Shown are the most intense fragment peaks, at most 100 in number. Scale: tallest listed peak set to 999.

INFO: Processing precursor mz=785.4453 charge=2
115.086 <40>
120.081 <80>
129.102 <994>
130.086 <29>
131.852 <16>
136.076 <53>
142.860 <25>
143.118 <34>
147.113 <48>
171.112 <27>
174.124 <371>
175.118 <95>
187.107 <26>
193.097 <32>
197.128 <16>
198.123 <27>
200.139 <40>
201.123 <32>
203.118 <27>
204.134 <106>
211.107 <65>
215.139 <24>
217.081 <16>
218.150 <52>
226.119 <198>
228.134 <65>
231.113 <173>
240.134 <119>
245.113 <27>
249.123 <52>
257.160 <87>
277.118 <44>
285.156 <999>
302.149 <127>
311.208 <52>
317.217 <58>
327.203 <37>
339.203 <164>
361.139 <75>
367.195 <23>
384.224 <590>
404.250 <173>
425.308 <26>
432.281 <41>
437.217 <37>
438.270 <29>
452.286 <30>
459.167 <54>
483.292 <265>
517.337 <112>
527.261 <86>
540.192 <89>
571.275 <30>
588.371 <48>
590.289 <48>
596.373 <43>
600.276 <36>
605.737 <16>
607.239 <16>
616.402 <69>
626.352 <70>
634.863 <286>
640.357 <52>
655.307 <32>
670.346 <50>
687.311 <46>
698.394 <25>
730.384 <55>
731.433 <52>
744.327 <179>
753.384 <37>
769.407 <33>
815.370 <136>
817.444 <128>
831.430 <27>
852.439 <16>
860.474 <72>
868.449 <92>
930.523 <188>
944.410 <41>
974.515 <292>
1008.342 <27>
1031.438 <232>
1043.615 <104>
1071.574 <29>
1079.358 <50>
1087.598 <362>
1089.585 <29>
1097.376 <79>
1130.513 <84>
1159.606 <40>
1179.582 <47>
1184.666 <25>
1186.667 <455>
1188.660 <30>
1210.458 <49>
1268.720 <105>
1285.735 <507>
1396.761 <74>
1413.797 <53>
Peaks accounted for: 147.113 y1 | 204.134 y2 | 317.217 y3 | 404.250 y4 | 517.337 y5 | 616.402 y6 | 731.433 y7 | 860.474 y8 | 974.515 y9 | 1087.598 y10 | 1186.667 y11 | 1285.735 y12 | 1413.797 y13 | 285.156 b2 | 384.224 b3 | 483.292 b4 | 596.373 b5 | 130.086 y1-NH3 | 187.107 y2-NH3 | 1268.720 y12-NH3 | 634.863 y12-NH3++ | 1396.761 y13-NH3 | 698.394 y13-H2O++ | 367.195 b3-NH3 | 129.102 a1 | 257.160 a2 | 143.118 internal-LG-CO | 171.112 internal-LG | 200.139 internal-QV-CO | 201.123 internal-LS | 228.134 internal-QV | 327.203 internal-QVV
Best match: [+57.0215]-VQVVLNEDVLSLGK, 0.90
Formula: C69H120N18O23
Calculated monoisotopic mass: 1568.8774 Da
Error: -0.8 ppm
Share of listed intensity explained: 57%
Bonds covered: 13 of 13
Stretches of unproven order: none

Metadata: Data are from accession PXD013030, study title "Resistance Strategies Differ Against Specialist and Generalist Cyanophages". Sample conditions: organism: Synechococcus; treatment: cyanophage infection. Proteolysis: trypsin. Data were collected with HCD fragmentation on Q Exactive.